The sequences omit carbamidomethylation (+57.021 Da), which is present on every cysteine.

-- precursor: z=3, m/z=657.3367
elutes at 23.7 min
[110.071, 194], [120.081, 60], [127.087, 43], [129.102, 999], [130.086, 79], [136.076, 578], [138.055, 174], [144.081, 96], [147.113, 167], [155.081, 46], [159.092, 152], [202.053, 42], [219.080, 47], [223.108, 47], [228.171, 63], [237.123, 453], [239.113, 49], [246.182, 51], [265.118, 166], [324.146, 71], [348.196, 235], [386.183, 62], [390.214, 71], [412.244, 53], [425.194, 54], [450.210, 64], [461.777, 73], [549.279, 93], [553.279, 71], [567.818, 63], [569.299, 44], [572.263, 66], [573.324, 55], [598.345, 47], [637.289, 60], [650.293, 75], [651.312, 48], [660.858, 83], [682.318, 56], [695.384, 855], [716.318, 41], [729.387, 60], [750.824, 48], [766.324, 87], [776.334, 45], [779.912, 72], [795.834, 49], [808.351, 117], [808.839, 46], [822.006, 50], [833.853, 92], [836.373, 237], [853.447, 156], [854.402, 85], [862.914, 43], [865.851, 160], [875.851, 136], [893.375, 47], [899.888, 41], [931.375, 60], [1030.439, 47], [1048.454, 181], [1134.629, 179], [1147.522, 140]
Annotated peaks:
147.113: y1 +K
246.182: y2 +V
695.384: y7
348.196: y7++
412.244: y8++ +K
461.777: y9++ +V
1134.629: y11 +PD
567.818: y11++
660.858: y12++ +W
729.387: y13++ +H
779.912: y14++ +T
853.447: y15++ +F
569.299: y15+++
265.118: b2 +TY
650.293: b5 +FTH
836.373: b6 +W
1048.454: b8 +PD
1147.522: b9 +V
862.914: b15++
129.102: y1-H2O
130.086: y1-NH3
228.171: y2-H2O
1030.439: b8-H2O
854.402: b15-NH3++
237.123: a2
127.087: internal PG-CO
155.081: internal PG
239.113: internal TH
324.146: internal HW
386.183: internal FTH
425.194: internal THW
450.210: internal PGSAH
549.279: internal PGSAHV
572.263: internal FTHW
110.071: imm. H
120.081: imm. F
136.076: imm. Y
159.092: imm. W
First choice: TYFTHWPDVKPGSAHVK, high, 99%
Modifications: none
Chemical formula: C93H132N24O24
Calculated monoisotopic mass: 1968.9846 Da
Matched intensity: 77%
Bonds covered: 10 of 16
Neutral mass: 1968.988 Da

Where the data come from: Taxonomy: Scophthalmus maximus. Experimental condition: material: liver lipid droplets; time: 48 hours post-injection; treatment: PBS injection (control). Protein digestion was performed with trypsin. Acquired on Q Exactive HF with HCD.